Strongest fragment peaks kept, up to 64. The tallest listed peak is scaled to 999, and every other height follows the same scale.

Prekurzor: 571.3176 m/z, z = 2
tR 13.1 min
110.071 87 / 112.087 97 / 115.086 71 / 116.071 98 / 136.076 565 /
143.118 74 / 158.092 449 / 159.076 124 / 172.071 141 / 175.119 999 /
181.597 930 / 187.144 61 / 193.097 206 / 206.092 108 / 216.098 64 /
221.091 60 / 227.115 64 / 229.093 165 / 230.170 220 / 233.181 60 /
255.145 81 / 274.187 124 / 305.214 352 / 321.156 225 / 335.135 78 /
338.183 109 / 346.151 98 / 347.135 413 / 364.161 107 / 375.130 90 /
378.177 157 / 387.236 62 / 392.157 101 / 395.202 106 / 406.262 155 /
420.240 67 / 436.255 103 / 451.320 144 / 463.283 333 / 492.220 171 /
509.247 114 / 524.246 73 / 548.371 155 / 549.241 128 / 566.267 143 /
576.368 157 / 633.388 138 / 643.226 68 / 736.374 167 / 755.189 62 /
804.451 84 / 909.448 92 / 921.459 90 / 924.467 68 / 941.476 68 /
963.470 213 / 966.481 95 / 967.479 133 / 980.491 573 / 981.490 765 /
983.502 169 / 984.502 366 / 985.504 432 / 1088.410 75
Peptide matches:
1) (tmtpro)-TGIGNGYR, probability 99%
Monoisotopic mass: 1140.6212 Da | Mass error: -0.5 ppm | Share of listed intensity explained: 42% | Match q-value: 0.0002 | Protein match: Plasminogen (Plg, P20918) | Protein's organism: Mus musculus | Neutral mass: 1140.621 Da
Identified fragments: 112.087 -> Imm-R-NH3, 136.076 -> Imm-Y, 158.092 -> y1-NH3, 175.119 -> y1, 229.093 -> int(GNG), 305.214 -> tag ion, 321.156 -> y2-NH3, 335.135 -> int(NGY), 338.183 -> y2, 378.177 -> y3-NH3, 392.157 -> int(GNGY), 395.202 -> y3, 406.262 -> b1, 463.283 -> b2, 492.220 -> y4-NH3, 509.247 -> y4, 548.371 -> a3, 549.241 -> y5-NH3, 566.267 -> y5, 576.368 -> b3, 633.388 -> b4, 736.374 -> y7, 804.451 -> b6

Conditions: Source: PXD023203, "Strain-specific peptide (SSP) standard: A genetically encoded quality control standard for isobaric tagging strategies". Sample origin: Mus musculus. Sample details: material: liver; mixed channels: liver from 8 mouse strains (129S1/SvImJ, A/J, C57BL/6J, CAST/EiJ, NOD/ShiLtJ, NZO/HlLtJ, PWK/PhJ, WSB/EiJ). Enzymatic digestion was performed using trypsin. Mass spectrometer Orbitrap Eclipse, fragmentation HCD.